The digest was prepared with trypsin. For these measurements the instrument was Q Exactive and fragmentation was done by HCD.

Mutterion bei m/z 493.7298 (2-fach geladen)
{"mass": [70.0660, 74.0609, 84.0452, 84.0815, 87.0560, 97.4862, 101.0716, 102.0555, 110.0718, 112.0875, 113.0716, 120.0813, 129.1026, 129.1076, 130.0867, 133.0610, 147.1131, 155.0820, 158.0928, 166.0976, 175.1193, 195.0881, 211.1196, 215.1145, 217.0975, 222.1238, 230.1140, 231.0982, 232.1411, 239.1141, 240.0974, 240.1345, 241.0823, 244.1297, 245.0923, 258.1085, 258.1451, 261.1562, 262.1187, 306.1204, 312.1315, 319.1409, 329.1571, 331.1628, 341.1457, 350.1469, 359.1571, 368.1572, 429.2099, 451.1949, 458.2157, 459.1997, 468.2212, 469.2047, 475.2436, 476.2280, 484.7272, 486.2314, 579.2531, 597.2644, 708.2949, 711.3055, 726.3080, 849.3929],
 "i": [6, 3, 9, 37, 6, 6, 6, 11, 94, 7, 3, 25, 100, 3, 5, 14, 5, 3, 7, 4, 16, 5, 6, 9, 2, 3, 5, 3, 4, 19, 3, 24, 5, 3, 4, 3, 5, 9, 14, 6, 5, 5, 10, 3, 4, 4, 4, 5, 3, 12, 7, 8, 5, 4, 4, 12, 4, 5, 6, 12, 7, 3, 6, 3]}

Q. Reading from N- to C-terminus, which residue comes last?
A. Asparagine, N.

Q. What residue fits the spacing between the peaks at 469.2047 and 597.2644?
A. Observed 128.0597, residue mass 128.0586, matched to glutamine (Q).

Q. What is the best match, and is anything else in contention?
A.
1. HTETQEKN [near certain]

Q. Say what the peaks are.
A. 74.0609 (imm(T)) | 84.0452 (imm(E-H2O)) | 84.0815 (imm(K-NH3)) | 87.0560 (imm(N)) | 101.0716 (imm(Q)) | 102.0555 (imm(E)) | 110.0718 (imm(H)) | 133.0610 (y1) | 211.1196 (a2) | 239.1141 (b2) | 244.1297 (y2-NH3) | 261.1562 (y2) | 341.1457 (internal ETQ-H2O) | 350.1469 (b3-H2O) | 359.1571 (internal ETQ) | 368.1572 (b3) | 451.1949 (b4-H2O) | 469.2047 (b4) | 484.7272 (prec-H2O++) | 579.2531 (b5-H2O) | 597.2644 (b5) | 708.2949 (b6-H2O) | 726.3080 (b6) | 849.3929 (y7)

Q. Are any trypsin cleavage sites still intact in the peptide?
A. 1 skipped, after K7.